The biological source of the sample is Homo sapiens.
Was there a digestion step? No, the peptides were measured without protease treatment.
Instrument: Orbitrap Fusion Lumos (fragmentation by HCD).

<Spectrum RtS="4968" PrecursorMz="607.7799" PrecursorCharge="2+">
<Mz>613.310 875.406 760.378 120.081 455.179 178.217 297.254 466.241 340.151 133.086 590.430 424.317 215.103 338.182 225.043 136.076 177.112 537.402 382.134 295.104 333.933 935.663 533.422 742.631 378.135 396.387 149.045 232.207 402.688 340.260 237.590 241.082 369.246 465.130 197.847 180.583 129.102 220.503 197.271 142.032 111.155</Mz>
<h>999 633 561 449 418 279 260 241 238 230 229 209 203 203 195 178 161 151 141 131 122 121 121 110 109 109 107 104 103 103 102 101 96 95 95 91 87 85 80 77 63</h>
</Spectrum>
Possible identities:
  [Gln->pyro-Glu]-QEVDFFQRY	firm
Molecular formula: C57H75N13O17 | Backbone bonds with an ion: 6 of 8 | Protein's organism: Homo sapiens | Measured neutral mass: 1213.545 Da | Residues whose order the peaks leave open: Q1-E2, R8-Y9
Assignments:
y4 613.310
y6 875.406
y5 760.378
imm. F 120.081
b4 455.179
y3 466.241
b3 340.151
int. VD 215.103
y2 338.182
imm. Y 136.076
b2 241.082